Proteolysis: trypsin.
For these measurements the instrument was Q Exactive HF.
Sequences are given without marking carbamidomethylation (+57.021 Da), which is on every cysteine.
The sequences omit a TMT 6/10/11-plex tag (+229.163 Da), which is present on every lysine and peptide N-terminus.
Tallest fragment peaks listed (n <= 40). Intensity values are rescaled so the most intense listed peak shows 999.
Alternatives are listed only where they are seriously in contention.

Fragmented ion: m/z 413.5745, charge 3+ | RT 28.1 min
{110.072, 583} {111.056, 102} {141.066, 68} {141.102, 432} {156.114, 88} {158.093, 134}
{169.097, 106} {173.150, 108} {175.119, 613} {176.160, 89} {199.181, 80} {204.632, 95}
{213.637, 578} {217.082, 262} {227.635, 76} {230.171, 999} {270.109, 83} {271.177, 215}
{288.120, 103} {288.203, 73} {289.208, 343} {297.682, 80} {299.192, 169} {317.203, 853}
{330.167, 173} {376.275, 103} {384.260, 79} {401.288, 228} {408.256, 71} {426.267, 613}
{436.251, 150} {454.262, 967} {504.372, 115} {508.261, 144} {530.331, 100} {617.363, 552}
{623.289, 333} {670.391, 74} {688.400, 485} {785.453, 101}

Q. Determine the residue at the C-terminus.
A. Arginine, symbol R.

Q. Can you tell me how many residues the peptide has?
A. Number of residues: 9.

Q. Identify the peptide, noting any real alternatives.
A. SHPASELLR
Match confidence: 0.99

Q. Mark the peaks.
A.
m/z 110.072: imm H
m/z 141.102: int PA-CO
m/z 158.093: y1-NH3
m/z 169.097: int PA
m/z 175.119: y1
m/z 217.082: int SE
m/z 227.635: b2^2
m/z 230.171: intact tag
m/z 270.109: int ASE-H2O
m/z 271.177: y2-NH3
m/z 288.120: int ASE
m/z 288.203: y2
m/z 289.208: a1
m/z 317.203: b1
m/z 330.167: int SEL
m/z 384.260: y3-NH3
m/z 401.288: y3
m/z 426.267: a2
m/z 436.251: b2-H2O
m/z 454.262: b2
m/z 530.331: y4
m/z 617.363: y5
m/z 670.391: y6-H2O
m/z 688.400: y6
m/z 785.453: y7

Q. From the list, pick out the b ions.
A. b1 and b2.

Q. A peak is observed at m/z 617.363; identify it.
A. The peak at m/z 617.363 is the ion y5, which here means the last 5 residues (SELLR), charge 1+.